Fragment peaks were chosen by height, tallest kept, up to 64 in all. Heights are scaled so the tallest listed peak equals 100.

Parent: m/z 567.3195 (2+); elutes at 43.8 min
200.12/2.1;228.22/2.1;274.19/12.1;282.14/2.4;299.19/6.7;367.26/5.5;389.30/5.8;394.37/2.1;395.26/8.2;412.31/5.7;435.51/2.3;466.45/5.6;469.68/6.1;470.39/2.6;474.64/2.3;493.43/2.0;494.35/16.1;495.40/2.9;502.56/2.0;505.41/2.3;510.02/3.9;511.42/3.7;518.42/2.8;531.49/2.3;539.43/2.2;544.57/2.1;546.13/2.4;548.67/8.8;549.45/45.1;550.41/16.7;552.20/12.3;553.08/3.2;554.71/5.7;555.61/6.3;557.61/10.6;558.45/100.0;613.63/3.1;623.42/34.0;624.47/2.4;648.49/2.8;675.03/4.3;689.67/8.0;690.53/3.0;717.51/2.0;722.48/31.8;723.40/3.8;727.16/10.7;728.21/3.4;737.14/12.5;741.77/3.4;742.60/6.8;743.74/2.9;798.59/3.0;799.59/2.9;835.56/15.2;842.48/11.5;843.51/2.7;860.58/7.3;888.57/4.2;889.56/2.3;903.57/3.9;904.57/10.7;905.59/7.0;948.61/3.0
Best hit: QGLIVAYDVR
Conf.: secure
Also possible: none close
Modified residues: none; Elemental formula: C51H84N14O15; Bonds covered: 7 of 9; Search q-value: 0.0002; Neutral mass: 1132.624 Da
Annotated peaks: y(2) (274.19), b(3)-NH3 (282.14), b(3) (299.19), y(3) (389.30), b(4)-H2O (394.37), b(4)-NH3 (395.26), b(4) (412.31), b(5)-H2O (493.43), b(5)-NH3 (494.35), b(5)-NH3 iso1 (495.40), b(5) (511.42), y(4) (552.20), y(4) iso1 (553.08), p-H2O++ (558.45), y(5) (623.42), y(5) iso1 (624.47), a(7) (717.51), y(6) (722.48), y(6) iso1 (723.40), y(7) (835.56), b(8)-H2O (842.48), b(8) (860.58), y(8) (948.61)

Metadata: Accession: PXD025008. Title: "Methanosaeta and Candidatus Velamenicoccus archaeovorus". Experimental condition: run type: fraction series; organism: Methanosaeta and Candidatus Velamenicoccus archaeovorus (enrichment culture); material: cells; medium: methanogenic medium with limonene as carbon source; extract: 10 000 S pellet (10kS cells); fraction: gel slice 02. The digest was prepared with trypsin. The mass spectrometer used was LTQ Orbitrap Velos, with CID as the fragmentation method. Low-resolution MS/MS; allow 0.5 m/z on fragment masses.